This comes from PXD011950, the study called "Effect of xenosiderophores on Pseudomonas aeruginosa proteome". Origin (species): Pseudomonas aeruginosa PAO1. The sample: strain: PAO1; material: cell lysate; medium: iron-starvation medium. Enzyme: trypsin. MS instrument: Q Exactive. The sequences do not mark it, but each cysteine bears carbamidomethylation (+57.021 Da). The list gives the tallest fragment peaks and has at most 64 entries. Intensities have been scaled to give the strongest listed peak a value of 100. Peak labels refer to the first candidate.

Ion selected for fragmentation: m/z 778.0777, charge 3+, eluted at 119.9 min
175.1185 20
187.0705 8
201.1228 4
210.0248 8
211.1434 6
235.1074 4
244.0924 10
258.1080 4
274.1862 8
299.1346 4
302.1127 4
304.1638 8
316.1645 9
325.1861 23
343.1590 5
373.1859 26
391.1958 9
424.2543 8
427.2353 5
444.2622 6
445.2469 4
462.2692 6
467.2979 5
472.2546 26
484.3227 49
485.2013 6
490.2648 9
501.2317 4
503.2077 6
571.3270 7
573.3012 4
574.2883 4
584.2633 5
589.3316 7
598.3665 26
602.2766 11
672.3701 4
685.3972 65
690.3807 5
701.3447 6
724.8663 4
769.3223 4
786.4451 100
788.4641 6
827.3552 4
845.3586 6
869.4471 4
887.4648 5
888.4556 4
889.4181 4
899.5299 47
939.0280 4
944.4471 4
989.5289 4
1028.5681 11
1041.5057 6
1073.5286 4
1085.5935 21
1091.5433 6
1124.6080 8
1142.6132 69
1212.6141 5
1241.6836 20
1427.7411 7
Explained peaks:
- y1 +R, 175.1185
- y2 +V, 274.1862
- y4 +PI, 484.3227
- y5 +N, 598.3665
- y6 +S, 685.3972
- y7 +T, 786.4451
- y8 +L, 899.5299
- y9 +E, 1028.5681
- y10 +G, 1085.5935
- y11 +G, 1142.6132
- y12 +V, 1241.6836
- y14 +GE, 1427.7411
- b3 +GVF, 304.1638
- b4 +S, 391.1958
- b5 +V, 490.2648
- b6 +V, 589.3316
- b7 +T, 690.3807
- b12, 1091.5433
- y4-NH3, 467.2979
- y11-H2O, 1124.6080
- b4-H2O, 373.1859
- b5-H2O, 472.2546
- b6-H2O, 571.3270
- b7-H2O, 672.3701
- b10-H2O, 887.4648
- b12-H2O, 1073.5286
- a5, 462.2692
- GE internal, 187.0705
- VT internal, 201.1228
- PI internal, 211.1434
- FS internal, 235.1074
- GGE internal, 244.0924
- AGE internal, 258.1080
- SNP internal, 299.1346
- NPI internal, 325.1861
- GEVG internal, 343.1590
- NPIV internal, 424.2543
Likeliest peptide: GVFSVVTGSAGEVGGELTSNPIVR
Chance of being right: 0.99
Modifications: none | Error: +1.8 ppm | Intensity explained: 82% | Cleavages seen: 17 of 23 | Protein: Glutarate-semialdehyde dehydrogenase (davD, Q9I6M5) | Residues: 204-227 | Order taken from the database: G1-F3, G8-A10, G11-E12, P21-I22